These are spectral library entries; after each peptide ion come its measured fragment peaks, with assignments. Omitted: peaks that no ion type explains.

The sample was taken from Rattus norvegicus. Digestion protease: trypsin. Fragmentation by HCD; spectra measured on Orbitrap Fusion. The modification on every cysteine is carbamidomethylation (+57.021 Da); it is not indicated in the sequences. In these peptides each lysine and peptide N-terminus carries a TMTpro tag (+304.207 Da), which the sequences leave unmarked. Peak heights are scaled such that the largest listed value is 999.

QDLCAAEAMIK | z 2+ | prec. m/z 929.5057
305.21, 355 [whole tag] / 405.28, 66 [a1] / 433.27, 280 [b1] / 451.32, 999 [y1]
548.30, 483 [b2] / 564.40, 248 [y2] / 661.38, 185 [b3] / 695.44, 207 [y3]
766.48, 179 [y4] / 793.42, 78 [a4] / 821.41, 262 [b4] / 892.45, 185 [b5]
895.52, 96 [y5] / 963.49, 183 [b6] / 966.56, 91 [y6] / 1092.53, 268 [b7]
1163.57, 305 [b8] / 1294.61, 154 [b9] / 1310.72, 65 [y9] / 1407.69, 88 [b10]
Conf.: confident

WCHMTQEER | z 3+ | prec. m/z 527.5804
158.09, 173 [y1-NH3] / 159.09, 243 [immonium W] / 175.12, 731 [y1] / 230.11, 144 [int. TQ]
258.11, 69 [int. QE] / 269.11, 140 [int. HM] / 270.10, 82 [int. CH-CO] / 287.14, 89 [y2-NH3]
298.10, 118 [int. CH] / 304.16, 631 [y2] / 305.21, 214 [whole tag] / 359.16, 64 [int. TQE]
394.70, 307 [b3++] / 429.14, 56 [int. CHM] / 433.20, 135 [y3] / 460.22, 49 [b4++]
463.30, 296 [a1] / 465.71, 77 [y7++] / 491.29, 623 [b1] / 501.73, 84 [b5-H2O++]
543.25, 54 [y4-H2O] / 544.24, 76 [y4-NH3] / 545.72, 52 [y8++] / 561.26, 206 [y4]
623.33, 347 [a2] / 644.30, 54 [y5-H2O] / 651.32, 999 [b2] / 662.31, 952 [y5]
760.39, 66 [a3] / 775.34, 110 [y6-H2O] / 788.38, 93 [b3] / 793.35, 793 [y6]
930.41, 250 [y7] / 1090.44, 200 [y8]
Conf.: confident

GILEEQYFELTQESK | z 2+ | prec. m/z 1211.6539
120.08, 117 [immonium F] / 136.08, 94 [immonium Y] / 258.11, 81 [int. EQ] / 277.12, 73 [int. FE]
305.21, 534 [whole tag] / 311.14, 92 [int. YF] / 362.24, 829 [b1] / 440.18, 55 [int. YFE]
447.32, 385 [a2] / 451.32, 852 [y1] / 475.32, 999 [b2] / 538.35, 807 [y2]
560.41, 112 [a3] / 588.40, 545 [b3] / 649.38, 68 [y3-H2O] / 667.39, 382 [y3]
689.45, 132 [a4] / 717.45, 623 [b4] / 778.42, 132 [y4-NH3] / 795.45, 236 [y4]
818.49, 107 [a5] / 846.49, 518 [b5] / 896.50, 383 [y5] / 946.55, 81 [a6]
974.55, 520 [b6] / 1009.58, 210 [y6] / 1109.62, 131 [a7] / 1120.62, 67 [y7-H2O]
1137.61, 355 [b7] / 1203.15, 65 [prec-NH3++] / 1256.68, 68 [a8] / 1284.68, 174 [b8]
1285.69, 218 [y8] / 1413.72, 238 [b9] / 1448.76, 113 [y9] / 1526.81, 109 [b10]
Conf.: confident